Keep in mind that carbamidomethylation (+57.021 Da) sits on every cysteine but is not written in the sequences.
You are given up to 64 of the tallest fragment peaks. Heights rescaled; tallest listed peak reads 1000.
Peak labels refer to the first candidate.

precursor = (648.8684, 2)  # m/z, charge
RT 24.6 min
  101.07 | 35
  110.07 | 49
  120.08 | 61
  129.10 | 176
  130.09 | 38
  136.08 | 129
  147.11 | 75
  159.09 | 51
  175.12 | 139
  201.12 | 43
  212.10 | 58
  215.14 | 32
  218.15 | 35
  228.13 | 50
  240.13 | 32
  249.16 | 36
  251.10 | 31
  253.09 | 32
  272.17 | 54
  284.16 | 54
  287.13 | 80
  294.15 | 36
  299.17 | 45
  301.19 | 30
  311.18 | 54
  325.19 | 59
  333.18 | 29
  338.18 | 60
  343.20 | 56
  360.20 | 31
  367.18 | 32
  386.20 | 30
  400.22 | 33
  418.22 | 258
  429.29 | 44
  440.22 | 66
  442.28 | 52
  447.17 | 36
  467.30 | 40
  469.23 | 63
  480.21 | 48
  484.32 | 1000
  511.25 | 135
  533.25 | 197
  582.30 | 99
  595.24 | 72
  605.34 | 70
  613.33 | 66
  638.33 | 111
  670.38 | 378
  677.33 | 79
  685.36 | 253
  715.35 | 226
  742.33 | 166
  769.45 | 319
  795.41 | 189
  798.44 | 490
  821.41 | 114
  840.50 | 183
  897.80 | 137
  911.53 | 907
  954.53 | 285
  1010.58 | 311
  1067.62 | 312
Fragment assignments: a1 at 101.07, y1 at 175.12, b2-18 at 212.10, internal-LNA at 299.17, b3-18 at 325.19, b3 at 343.20, internal-TLNA at 400.22, b4-17 at 440.22, y4-17 at 467.30, y4 at 484.32, b5-17 at 511.25, y6 at 670.38, y7 at 769.45, b8-18 at 795.41, y8 at 840.50, y9 at 954.53, y10 at 1067.62
Peptide call: QTLNAVADPVLR
Confidence: firm, 99%
Competing matches: nothing close
Mods: none; Chemical formula: C56H97N17O18; Mass error: +1.9 ppm; Matched intensity: 39%; Source protein: Ribosome biogenesis protein BMS1/TSR1 C-terminal domain-containing protein (PPAR00522_LOCUS9972, A0A7S0V253); Neutral mass: 1295.722 Da

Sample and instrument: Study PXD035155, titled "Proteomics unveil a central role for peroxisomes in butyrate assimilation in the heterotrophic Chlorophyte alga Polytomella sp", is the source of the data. The sample was obtained from Polytomella sp. SAG 198.80. Sample conditions: strain: SAG 198.80; material: cells; medium: HBP medium with butyrate (1 gC/L); time: exponential growth phase. Cleavage enzyme: trypsin. Instrument = Q Exactive HF.